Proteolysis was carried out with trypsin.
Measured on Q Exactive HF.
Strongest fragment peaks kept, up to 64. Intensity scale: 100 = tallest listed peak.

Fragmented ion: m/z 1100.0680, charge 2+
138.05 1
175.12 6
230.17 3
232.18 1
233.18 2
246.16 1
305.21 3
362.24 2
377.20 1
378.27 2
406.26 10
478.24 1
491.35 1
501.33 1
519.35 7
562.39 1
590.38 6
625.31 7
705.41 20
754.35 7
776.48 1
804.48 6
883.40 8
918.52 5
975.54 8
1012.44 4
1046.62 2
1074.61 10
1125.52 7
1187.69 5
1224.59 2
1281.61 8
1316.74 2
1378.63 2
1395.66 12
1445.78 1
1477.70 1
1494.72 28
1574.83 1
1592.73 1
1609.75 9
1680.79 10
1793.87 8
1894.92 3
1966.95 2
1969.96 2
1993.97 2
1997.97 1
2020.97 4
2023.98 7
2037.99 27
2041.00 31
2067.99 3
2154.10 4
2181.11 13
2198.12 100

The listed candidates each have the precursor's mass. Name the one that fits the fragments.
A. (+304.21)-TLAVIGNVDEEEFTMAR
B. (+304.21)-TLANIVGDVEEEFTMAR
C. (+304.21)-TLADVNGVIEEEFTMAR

(+304.21)-TLADVNGVIEEEFTMAR, listed as C. Tally of matched b and y ions: 18 for A, 18 for B and 28 for C.

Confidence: 0.99
Peak labels:
175.12 y1
246.16 y2
305.21 cleaved tag
377.20 y3
378.27 a1
406.26 b1
478.24 y4
491.35 a2
501.33 b2-H2O
519.35 b2
562.39 a3
590.38 b3
625.31 y5
705.41 b4
754.35 y6
776.48 a5
804.48 b5
883.40 y7
918.52 b6
975.54 b7
1012.44 y8
1046.62 a8
1074.61 b8
1125.52 y9
1187.69 b9
1224.59 y10
1281.61 y11
1316.74 b10
1378.63 y12-NH3
1395.66 y12
1445.78 b11
1477.70 y13-NH3
1494.72 y13
1574.83 b12
1592.73 y14-NH3
1609.75 y14
1680.79 y15
1793.87 y16